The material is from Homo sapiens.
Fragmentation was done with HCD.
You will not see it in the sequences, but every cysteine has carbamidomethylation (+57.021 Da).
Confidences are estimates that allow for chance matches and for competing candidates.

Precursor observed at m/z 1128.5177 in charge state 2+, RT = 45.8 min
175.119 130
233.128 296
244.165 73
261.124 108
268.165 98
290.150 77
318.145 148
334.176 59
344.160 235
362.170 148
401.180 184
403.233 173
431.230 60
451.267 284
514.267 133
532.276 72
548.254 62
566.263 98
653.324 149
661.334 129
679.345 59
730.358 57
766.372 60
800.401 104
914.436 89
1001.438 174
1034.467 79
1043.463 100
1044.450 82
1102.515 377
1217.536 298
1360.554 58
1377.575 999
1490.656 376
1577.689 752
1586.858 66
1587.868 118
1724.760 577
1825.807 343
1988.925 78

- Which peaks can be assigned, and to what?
  175.12	y(1)
451.27	y(3)
653.32	y(5)
800.40	y(6)
914.44	y(7)
1102.52	y(9)
1217.54	y(10)
1377.58	y(11)
1490.66	y(12)
1577.69	y(13)
1724.76	y(14)
1825.81	y(15)
1043.46	y(17)(2+)
268.17	b(3)
431.23	b(4)
532.28	b(5)
679.35	b(6)
766.37	b(7)
1360.55	y(11)-NH3
1034.47	y(17)-H2O(2+)
514.27	b(5)-H2O
661.33	b(6)-H2O
403.23	a(4)
233.13	int. PY-CO
261.12	int. PY
318.15	int. GPY
344.16	int. PYT-H2O
362.17	int. PYT

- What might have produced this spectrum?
  1. LGPYTFSICDTSNFSDYIR (0.99)